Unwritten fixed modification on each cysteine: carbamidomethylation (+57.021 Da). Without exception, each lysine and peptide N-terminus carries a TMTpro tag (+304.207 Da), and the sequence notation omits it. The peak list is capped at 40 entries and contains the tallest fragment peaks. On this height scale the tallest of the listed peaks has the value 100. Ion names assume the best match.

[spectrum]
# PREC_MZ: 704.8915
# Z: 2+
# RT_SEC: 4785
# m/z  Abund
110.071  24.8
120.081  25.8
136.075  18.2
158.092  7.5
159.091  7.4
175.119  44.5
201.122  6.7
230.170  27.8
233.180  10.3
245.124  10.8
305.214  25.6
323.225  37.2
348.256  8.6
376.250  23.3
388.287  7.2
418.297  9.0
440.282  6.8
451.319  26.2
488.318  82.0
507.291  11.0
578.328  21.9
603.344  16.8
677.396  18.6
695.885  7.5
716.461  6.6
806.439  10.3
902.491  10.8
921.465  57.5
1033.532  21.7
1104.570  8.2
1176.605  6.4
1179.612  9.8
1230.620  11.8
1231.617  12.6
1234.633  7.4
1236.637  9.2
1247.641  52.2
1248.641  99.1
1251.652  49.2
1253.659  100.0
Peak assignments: 175.119 is y1 | 488.318 is y4 | 603.344 is y5 | 902.491 is y8 | 1033.532 is y9 | 376.250 is b1 | 507.291 is b2 | 578.328 is b3 | 677.396 is b4 | 806.439 is b5 | 921.465 is b6 | 158.092 is y1-NH3 | 245.124 is y2-NH3 | 348.256 is a1 | 695.885 is precursor-H2O++ | 305.214 is whole tag
Peptide call: AMAVEDIISR
Posterior probability: 99%
Not ruled out: none
Formula: C54[13C]7H106N14[15N]2O19S; Calculated mass: 1407.7716 Da; Mass error: -2.3 ppm; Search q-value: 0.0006; Precursor neutral mass: 1407.768 Da; Order taken from the database: I7-S9

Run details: The sample derives from Homo sapiens. The protease here was trypsin. The mass spectrometer used was Orbitrap Exploris 480, with HCD as the fragmentation method.